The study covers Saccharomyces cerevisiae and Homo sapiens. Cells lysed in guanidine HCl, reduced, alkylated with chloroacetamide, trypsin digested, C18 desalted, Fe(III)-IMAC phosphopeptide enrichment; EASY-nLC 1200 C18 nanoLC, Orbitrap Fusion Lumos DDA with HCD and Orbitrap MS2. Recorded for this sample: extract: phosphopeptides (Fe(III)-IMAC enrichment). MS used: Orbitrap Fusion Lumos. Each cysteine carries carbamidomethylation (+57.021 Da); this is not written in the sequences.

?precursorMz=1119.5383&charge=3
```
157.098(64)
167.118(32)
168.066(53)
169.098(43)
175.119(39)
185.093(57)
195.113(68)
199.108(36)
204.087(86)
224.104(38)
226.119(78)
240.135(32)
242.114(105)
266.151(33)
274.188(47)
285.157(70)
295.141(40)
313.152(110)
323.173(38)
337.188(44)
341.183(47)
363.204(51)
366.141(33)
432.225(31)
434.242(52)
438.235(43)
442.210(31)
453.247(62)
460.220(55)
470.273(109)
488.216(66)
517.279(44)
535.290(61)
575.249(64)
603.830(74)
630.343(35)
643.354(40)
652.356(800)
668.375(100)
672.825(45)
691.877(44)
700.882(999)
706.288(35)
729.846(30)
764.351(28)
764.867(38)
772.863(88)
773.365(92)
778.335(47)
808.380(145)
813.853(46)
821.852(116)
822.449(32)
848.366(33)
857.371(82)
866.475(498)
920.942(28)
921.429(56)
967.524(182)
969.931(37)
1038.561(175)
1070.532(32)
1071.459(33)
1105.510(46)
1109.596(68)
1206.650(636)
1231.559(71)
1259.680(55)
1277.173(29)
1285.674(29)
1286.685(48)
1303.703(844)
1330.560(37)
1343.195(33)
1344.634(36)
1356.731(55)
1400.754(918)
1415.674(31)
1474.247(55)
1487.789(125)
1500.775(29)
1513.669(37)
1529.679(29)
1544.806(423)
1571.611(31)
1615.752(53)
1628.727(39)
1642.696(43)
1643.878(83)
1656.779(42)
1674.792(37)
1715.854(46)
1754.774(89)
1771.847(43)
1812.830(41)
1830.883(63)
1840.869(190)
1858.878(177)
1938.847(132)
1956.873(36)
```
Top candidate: SPGAFDMSGVRGS(+79.97)LAEAVGSPPPAATPTPTPPTR (more likely than not, 75%); else SPGAFDMS(+79.97)GVRGSLAEAVGSPPPAATPTPTPPTR (less likely, 25%)
Same sequence; the site is what is uncertain.
Labelled peaks, assuming the first: a2+ at 157.098 | int(PP-CO) at 167.118 | int(PA) at 169.098 | y1+ at 175.119 | b2+ at 185.093 | int(PP) at 195.113 | int(TP) at 199.108 | b3-H2O+ at 224.104 | int(PGA) at 226.119 | int(PAA) at 240.135 | b3+ at 242.114 | int(PPA) at 266.151 | a4+ at 285.157 | b4-H2O+ at 295.141 | b4+ at 313.152 | int(PPAA) at 337.188 | int(VGSP) at 341.183 | int(PPPA) at 363.204 | a5+ at 432.225 | int(PPPAA) at 434.242 | int(PPAAT) at 438.235 | b5-H2O+ at 442.210 | y4-NH3+ at 453.247 | b5+ at 460.220 | y4+ at 470.273 | int(PGAFD) at 488.216 | int(PPPAAT) at 535.290 | b6+ at 575.249 | y12++ at 603.830 | y13-H2O++ at 643.354 | y13++ at 652.356 | y6+ at 668.375 | b14-H3PO4++ at 672.825 | y14-H2O++ at 691.877 | y14++ at 700.882 | b7+ at 706.288 | b16-H3PO4++ at 772.863 | b16-H3PO4++ 13C at 773.365 | b17-H3PO4++ at 808.380 | b16++ at 821.852 | y17++ at 822.449 | b17-H2O++ at 848.366 | b17++ at 857.371 | y8+ at 866.475 | y9+ at 967.524 | b20-H2O++ at 969.931 | y10+ at 1038.561 | b11+ at 1105.510 | y11+ at 1109.596 | y12+ at 1206.650 | b13-H3PO4+ at 1231.559 | y27-H3PO4++ at 1277.173 | y13-NH3+ at 1286.685 | y13+ at 1303.703 | b14-H3PO4+ at 1344.634 | y14+ at 1400.754 | b15-H3PO4+ at 1415.674 | y15+ at 1487.789 | y16+ at 1544.806 | b17-H3PO4+ at 1615.752 | b16+ at 1642.696 | y17+ at 1643.878 | b19-H3PO4+ at 1771.847 | b20-H3PO4+ at 1858.878 | b20-H2O+ at 1938.847 | b20+ at 1956.873